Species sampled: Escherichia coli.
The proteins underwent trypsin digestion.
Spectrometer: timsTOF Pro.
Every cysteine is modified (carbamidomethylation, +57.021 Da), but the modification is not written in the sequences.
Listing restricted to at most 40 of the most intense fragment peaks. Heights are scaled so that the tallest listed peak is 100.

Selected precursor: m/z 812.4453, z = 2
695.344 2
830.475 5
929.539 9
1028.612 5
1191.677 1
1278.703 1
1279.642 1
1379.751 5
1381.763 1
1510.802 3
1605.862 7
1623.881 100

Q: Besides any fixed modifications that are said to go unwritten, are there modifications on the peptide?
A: No, nothing to report.

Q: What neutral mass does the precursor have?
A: Applying (m/z − 1.00728) × 2 yields 1622.876 Da.

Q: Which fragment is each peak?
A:
- 1623.881: p
- 929.539: y9
- 1028.612: y10
- 1379.751: y13
- 830.475: y8
- 1510.802: y14
- 695.344: b6
- 1278.703: y12
- 1191.677: y11

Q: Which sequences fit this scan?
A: IMTSYVVGQALKADK
Probability: 99%
Alternatives: none found

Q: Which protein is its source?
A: D-alanyl-D-alanine carboxypeptidase DacC (dacC, P08506), residues 70 to 84.